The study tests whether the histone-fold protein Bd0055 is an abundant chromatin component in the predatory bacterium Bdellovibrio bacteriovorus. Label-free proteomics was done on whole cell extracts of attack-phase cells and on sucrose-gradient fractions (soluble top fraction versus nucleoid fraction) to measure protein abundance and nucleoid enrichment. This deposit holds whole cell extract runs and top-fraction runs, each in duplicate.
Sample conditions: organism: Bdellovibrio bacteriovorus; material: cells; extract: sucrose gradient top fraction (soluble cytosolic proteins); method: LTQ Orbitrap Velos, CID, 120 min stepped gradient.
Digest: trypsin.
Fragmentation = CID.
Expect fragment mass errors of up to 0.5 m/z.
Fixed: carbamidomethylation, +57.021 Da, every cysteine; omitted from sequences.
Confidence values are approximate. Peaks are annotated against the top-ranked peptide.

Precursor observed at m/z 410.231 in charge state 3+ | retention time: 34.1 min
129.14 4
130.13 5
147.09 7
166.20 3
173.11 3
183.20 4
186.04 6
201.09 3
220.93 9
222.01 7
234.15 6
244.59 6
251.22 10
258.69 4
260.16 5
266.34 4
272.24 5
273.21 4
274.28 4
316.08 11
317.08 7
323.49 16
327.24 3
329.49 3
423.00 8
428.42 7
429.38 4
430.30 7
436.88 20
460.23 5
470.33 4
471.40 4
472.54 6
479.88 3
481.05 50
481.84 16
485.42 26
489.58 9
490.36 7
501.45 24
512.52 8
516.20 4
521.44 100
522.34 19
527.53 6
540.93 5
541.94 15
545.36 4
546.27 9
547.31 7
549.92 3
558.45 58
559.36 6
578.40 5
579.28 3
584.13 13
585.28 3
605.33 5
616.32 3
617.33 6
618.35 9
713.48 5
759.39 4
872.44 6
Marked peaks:
| m/z | ion |
|---|---|
| 147.09 | y1 |
| 251.22 | b2 |
| 260.16 | y2 |
| 323.49 | b5++ |
| 436.88 | b7++ |
| 470.33 | y4 |
| 481.05 | y8-H2O++ |
| 485.42 | b8++ |
| 489.58 | y8++ |
| 516.20 | b4 |
| 541.94 | b9++ |
| 558.45 | y9++ |
| 584.13 | y5 |
| 585.28 | y5 isotope |
| 713.48 | y6 |
| 759.39 | b6 |
| 872.44 | b7 |
Leading candidate: IHQHENIPLK (confidence 99%)
Elemental formula: C55H89N17O15 | Calculated monoisotopic mass: 1227.6724 Da | Matched intensity: 39% | Cleavages seen: 8 of 9 | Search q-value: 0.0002 | Organism: Bdellovibrio bacteriovorus | Neutral mass: 1227.671 Da | Order not fixed by the main ion series: Q3-H4